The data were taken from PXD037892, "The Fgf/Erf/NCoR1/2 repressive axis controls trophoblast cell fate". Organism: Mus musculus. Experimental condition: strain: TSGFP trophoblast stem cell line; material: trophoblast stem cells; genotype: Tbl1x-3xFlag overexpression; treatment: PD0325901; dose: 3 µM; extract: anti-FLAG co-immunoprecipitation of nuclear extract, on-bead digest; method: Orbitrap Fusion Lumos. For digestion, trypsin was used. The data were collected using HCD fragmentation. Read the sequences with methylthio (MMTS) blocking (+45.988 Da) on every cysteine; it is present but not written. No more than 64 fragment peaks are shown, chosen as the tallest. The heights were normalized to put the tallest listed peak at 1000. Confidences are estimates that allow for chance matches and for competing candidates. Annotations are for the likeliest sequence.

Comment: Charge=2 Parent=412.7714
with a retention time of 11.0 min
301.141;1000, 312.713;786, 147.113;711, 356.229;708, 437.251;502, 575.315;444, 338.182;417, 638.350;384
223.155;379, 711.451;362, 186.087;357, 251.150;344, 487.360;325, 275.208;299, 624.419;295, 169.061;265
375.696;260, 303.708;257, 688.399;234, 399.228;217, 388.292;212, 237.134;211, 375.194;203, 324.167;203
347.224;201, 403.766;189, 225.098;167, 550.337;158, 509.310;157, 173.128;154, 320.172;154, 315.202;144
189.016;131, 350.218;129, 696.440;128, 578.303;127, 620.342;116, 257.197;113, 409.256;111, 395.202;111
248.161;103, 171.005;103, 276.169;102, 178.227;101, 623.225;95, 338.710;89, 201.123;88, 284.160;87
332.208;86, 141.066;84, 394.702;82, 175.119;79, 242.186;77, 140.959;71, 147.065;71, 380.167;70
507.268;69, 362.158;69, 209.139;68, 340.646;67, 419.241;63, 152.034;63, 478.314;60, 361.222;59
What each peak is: 147.113 y1, 173.128 a2, 201.123 b2, 209.139 int. HV-CO, 225.098 int. SH, 237.134 int. HV, 242.186 int. IK, 257.197 y2-H2O, 275.208 y2, 312.713 y5++, 320.172 b3-H2O, 324.167 int. SHV, 338.182 b3, 347.224 y6-H2O++, 350.218 int. HVI, 356.229 y6++, 388.292 y3, 403.766 parent-H2O++, 409.256 a4, 419.241 b4-H2O, 437.251 b4, 478.314 int. HVIK, 487.360 y4, 550.337 b5, 624.419 y5, 711.451 y6
First choice: LSHVIKK (very strong)
PTMs: none
Formula: C38H69N11O9
Matched intensity: 50%
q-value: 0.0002
Measured neutral mass: 823.528 Da
Order taken from the database: none